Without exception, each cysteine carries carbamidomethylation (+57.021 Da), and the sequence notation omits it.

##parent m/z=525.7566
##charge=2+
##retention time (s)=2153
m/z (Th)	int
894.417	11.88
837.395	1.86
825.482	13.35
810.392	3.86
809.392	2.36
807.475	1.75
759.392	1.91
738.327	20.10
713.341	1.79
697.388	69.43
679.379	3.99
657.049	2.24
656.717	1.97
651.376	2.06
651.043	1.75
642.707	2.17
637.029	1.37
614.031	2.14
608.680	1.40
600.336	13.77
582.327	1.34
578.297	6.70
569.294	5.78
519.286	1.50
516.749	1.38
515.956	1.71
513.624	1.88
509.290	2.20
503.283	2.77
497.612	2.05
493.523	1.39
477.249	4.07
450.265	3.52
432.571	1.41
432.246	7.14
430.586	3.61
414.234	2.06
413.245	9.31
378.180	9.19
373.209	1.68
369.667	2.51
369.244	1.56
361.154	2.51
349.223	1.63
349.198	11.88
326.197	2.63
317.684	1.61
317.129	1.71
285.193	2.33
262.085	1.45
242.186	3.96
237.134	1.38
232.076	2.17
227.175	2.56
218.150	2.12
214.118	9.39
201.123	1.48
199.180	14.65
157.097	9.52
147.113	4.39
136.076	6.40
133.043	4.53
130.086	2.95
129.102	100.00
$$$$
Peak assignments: 147.113 (y1) | 218.150 (y2) | 378.180 (y3) | 477.249 (y4) | 578.297 (y5) | 738.327 (y6) | 369.667 (y6++) | 837.395 (y7) | 894.417 (y8) | 157.097 (b2) | 214.118 (b3) | 130.086 (y1-NH3) | 201.123 (y2-NH3) | 361.154 (y3-NH3) | 129.102 (a2) | 516.749 (prec-H2O++) | 232.076 (int CA) | 262.085 (int CT) | 317.129 (int GVC) | 133.043 (C(cam) immonium)
Possible sequences: {"GVGVCTVCAK": "near certain"}
Precursor error: -1.1 ppm; Backbone bonds with an ion: 8 of 9; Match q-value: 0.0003; Neutral mass: 1049.499 Da; Specificity: one end was not made by the enzyme

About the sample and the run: Peptides were produced with trypsin as the protease. How were the spectra acquired? On Orbitrap Exploris 480, using HCD.